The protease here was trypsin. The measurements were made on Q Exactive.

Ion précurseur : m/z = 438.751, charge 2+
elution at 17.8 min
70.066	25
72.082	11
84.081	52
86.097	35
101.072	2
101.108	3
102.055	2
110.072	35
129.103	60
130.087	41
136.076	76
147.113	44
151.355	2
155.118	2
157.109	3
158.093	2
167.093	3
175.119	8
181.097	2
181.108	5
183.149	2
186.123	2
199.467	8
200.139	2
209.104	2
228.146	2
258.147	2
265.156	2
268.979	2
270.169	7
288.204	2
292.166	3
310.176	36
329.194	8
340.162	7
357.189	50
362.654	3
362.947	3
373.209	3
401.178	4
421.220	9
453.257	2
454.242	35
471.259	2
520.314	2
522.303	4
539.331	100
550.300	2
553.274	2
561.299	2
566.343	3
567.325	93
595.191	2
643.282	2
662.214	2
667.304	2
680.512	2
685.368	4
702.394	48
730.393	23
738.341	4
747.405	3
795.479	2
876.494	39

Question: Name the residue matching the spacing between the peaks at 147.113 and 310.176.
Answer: The spacing comes out at 163.063. That corresponds to tyrosine (Y), residue mass 163.063.

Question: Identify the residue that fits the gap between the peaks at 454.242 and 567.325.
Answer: The two peaks differ by 113.083; this matches leucine or isoleucine (L/I), residue mass 113.084.

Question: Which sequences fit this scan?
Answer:
1. RAEPIYK	0.99

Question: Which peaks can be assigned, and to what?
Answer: 147.11: y1 +K | 310.18: y2 +Y | 520.31: y4 +PI | 228.15: b2 +RA | 357.19: b3 +E | 454.24: b4 +P | 567.33: b5 +I | 730.39: b6 +Y | 129.10: y1-H2O | 130.09: y1-NH3 | 292.17: y2-H2O | 340.16: b3-NH3 | 550.30: b5-NH3 | 329.19: a3 | 539.33: a5 | 702.39: a6 | 876.49: p | 70.07: imm P | 84.08: imm K-NH3 | 86.10: imm L/I | 101.11: imm K | 102.06: imm E | 136.08: imm Y

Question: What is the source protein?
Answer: 4Fe4S-binding SPASM domain-containing protein (TPHV1_230021, A0A0B7GTH2, Treponema phagedenis), residues 489 to 495 (shared; other genes: 1).